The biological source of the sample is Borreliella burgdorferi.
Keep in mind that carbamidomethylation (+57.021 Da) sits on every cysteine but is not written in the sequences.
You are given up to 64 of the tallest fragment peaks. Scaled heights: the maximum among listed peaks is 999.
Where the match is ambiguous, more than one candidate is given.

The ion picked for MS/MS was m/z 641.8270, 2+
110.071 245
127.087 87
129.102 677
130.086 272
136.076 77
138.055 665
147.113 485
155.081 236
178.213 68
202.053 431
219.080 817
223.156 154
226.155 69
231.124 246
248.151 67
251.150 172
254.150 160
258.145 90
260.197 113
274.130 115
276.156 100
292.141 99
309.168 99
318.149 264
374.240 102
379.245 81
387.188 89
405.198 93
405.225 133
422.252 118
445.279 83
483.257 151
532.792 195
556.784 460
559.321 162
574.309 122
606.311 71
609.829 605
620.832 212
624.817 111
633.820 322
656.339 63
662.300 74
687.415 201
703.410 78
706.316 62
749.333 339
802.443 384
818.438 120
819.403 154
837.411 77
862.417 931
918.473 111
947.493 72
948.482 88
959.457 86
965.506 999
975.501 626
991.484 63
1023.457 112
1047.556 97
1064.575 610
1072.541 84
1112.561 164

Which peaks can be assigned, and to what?
147.11 (y1 +K) | 260.20 (y2 +L) | 445.28 (y4 +NA) | 837.41 (y7 +NYD) | 965.51 (y8 +K) | 483.26 (y8^2) | 318.15 (b2 +[+42.0106]-FQ) | 1023.46 (b8) | 129.10 (y1-H2O) | 130.09 (y1-NH3) | 819.40 (y7-H2O) | 947.49 (y8-H2O) | 948.48 (y8-NH3) | 706.32 (b5-NH3) | 136.08 (Imm-Y)

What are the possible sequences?
* [+42.0106]-FQKNYDNALK | 99%